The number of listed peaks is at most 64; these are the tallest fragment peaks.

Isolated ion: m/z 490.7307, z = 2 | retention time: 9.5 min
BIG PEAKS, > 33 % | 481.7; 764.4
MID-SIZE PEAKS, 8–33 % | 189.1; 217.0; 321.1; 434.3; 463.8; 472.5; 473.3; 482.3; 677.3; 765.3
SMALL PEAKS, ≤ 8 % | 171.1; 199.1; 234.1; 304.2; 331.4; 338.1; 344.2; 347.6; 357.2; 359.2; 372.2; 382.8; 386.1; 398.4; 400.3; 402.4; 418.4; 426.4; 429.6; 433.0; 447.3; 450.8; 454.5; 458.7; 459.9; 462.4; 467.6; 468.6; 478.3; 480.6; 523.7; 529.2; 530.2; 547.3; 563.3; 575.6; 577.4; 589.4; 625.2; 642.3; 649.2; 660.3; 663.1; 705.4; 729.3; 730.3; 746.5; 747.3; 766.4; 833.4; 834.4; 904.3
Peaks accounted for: 189.1 -> a2; 199.1 -> b2-H2O; 217.0 -> b2; 234.1 -> y2; 321.1 -> y3; 382.8 -> y7 2+; 434.3 -> y4; 447.3 -> y8 2+; 481.7 -> precursor-H2O 2+; 529.2 -> b5-H2O; 547.3 -> b5; 563.3 -> y5; 642.3 -> b6-H2O; 677.3 -> y6; 746.5 -> y7-H2O; 764.4 -> y7; 765.3 -> y7 isotope; 834.4 -> b8
Assignment: SESNEISSK
Posterior probability: 99%
Close rivals: none in contention
Modifications: none; Chemical formula: C38H65N11O19; Error: +1.0 ppm; Explained intensity: 63%; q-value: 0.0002; Protein: HTH-type transcriptional regulator SarR (sarR, Q7A2M3); Location: 44-52; Observed mass: 979.447 Da; Order taken from the database: none

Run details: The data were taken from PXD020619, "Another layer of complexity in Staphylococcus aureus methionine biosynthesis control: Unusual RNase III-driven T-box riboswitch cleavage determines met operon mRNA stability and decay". This one is from Staphylococcus aureus subsp. aureus str. Newman. Sample conditions: strain: Newman; material: cells; medium: chemically defined medium without methionine; treatment: methionine addition after methionine deprivation; dose: 10 mM methionine; time: 60 min after methionine addition; method: Orbitrap Elite, label-free. Cleaved with trypsin. The technique used to fragment the peptides was CID. MS2 resolution: low (0.5 m/z tolerance).